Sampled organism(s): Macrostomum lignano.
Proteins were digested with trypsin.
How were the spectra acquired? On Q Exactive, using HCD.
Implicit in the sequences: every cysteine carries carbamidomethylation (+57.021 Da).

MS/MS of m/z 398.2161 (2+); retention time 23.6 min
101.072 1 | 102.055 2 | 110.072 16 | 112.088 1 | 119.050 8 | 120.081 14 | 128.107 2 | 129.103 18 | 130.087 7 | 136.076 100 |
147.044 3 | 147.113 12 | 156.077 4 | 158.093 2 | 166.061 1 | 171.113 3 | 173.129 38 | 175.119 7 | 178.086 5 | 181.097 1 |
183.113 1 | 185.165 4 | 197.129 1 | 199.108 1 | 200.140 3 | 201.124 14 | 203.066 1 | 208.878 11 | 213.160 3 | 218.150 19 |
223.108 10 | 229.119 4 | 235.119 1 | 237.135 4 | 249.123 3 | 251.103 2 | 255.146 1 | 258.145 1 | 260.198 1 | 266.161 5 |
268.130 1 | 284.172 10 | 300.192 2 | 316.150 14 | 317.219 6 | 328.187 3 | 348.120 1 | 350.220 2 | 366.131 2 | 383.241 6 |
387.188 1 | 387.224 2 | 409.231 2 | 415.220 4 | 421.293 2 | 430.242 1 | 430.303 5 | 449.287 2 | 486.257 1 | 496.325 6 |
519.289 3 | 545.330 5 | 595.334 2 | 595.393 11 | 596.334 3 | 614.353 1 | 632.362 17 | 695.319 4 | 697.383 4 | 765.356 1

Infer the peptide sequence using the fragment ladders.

With a charge of 2+, the precursor at m/z 398.2161 amounts to 794.418 Da as a neutral molecule.

y ladder from the C-terminus, baseline water + proton = 19.018:
y1 147.113: +128.095 = K
y2 218.150: +71.037 = A
y3 317.219: +99.069 = V
y4 430.303: +113.084 = L/I
y5 545.330: +115.027 = D
y6 632.362: +87.032 = S
From the last y ion up to MH+: 163.06 = Y

b series, read from the N-terminus, beginning at a proton (1.007):
b2 251.103: +250.096 = tentatively S + Y, order unknown
b3 366.131: +115.028 = D

Peptide matched to the spectrum: YSDLVAK, computed mass 794.417 Da. The masses do not tell L from I, so that choice is not read from the ladders.

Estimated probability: 99%
Fragment matches:
y1-H2O: 129.103
y1-NH3: 130.087
imm(Y): 136.076
y1: 147.113
int. VA: 171.113
int. LV-CO: 185.165
y2-H2O: 200.140
y2-NH3: 201.124
int. SD: 203.066
int. LV: 213.160
y2: 218.150
a2: 223.108
int. DL: 229.119
b2: 251.103
y3-NH3: 300.192
int. SDL: 316.150
y3: 317.219
int. DLV: 328.187
b3-H2O: 348.120
b3: 366.131
int. SDLV: 415.220
y4: 430.303
y5: 545.330
y6-H2O: 614.353
y6: 632.362